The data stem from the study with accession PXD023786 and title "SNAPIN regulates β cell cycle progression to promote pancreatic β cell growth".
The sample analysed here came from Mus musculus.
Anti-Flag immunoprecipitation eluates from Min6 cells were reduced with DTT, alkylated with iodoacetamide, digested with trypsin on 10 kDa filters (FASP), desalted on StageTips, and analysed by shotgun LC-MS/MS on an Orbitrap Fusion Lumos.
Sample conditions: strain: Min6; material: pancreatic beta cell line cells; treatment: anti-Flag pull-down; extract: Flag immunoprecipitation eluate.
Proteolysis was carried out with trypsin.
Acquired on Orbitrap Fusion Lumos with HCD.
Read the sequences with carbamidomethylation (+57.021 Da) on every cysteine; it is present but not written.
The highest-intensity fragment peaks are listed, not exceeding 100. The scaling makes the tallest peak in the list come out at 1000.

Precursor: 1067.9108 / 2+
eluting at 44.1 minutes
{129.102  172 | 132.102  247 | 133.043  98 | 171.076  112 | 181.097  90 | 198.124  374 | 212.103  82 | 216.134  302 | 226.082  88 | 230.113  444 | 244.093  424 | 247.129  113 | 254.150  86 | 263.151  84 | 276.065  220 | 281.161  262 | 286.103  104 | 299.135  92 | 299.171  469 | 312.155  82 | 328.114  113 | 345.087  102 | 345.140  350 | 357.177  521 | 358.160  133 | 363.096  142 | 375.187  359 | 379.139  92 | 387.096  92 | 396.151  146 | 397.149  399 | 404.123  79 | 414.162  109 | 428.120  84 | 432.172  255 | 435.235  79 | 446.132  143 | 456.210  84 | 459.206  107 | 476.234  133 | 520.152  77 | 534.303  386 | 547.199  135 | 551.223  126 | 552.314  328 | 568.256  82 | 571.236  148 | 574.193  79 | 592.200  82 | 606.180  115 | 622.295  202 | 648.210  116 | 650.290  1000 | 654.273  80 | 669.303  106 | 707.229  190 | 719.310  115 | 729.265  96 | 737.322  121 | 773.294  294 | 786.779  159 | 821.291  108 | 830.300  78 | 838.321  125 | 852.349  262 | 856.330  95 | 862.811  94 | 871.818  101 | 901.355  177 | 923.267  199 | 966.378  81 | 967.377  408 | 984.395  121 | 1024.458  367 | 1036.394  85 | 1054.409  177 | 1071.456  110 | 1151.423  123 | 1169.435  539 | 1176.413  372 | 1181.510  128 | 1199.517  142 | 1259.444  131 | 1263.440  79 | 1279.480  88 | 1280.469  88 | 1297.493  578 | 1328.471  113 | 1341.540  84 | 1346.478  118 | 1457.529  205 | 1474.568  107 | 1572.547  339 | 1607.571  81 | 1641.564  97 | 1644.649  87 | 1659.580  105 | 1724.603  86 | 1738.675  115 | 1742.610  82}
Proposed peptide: KST[Phospho]PGVSDDSDQCDSTQDI
Match confidence: 0.55
Close rivals: KS[Phospho]TPGVSDDSDQCDSTQDI, probability 0.45
Same sequence; the site is what is uncertain.
Source protein: Dysbindin (Dtnbp1, Q91WZ8)
Location: 334-352
Annotation (best match): {"132.102": "y1 +I", "247.129": "y2 +D", "375.187": "y3 +Q", "476.234": "y4 +T", "838.321": "y7 +CDS", "966.378": "y8 +Q", "1738.675": "y16", "216.134": "b2 +KS", "397.149": "b3 +T[Phospho]", "551.223": "b5 +PG", "650.290": "b6 +V", "737.322": "b7 +S", "852.349": "b8 +D", "967.377": "b9 +D", "1054.409": "b10 +S", "1169.435": "b11 +D", "1297.493": "b12 +Q", "1457.529": "b13 +C", "729.265": "b13^2", "1572.547": "b14 +D", "786.779": "b14^2", "1659.580": "b15 +S", "830.300": "b15^2", "357.177": "y3-H2O", "358.160": "y3-NH3", "459.206": "y4-NH3", "821.291": "y7-NH3", "198.124": "b2-H2O", "299.171": "b3-H3PO4", "379.139": "b3-H2O", "552.314": "b6-H3PO4", "719.310": "b7-H2O", "1036.394": "b10-H2O", "1071.456": "b11-H3PO4", "1151.423": "b11-H2O", "1199.517": "b12-H3PO4", "1279.480": "b12-H2O", "1280.469": "b12-NH3", "1474.568": "b14-H3PO4", "1641.564": "b15-H2O", "1742.610": "b16-H2O", "871.818": "b16-H2O^2", "622.295": "a6", "212.103": "int(TQ-H2O)", "230.113": "int(TQ)", "244.093": "int(DQ)", "254.150": "int(PGV)", "276.065": "int(CD)", "345.087": "int(CDS-H2O)", "345.140": "int(TQD)", "363.096": "int(CDS)", "404.123": "int(DQC)", "432.172": "int(DSTQ)", "456.210": "int(PGVSD)", "571.236": "int(PGVSDD)", "133.043": "immonium C(cam)"}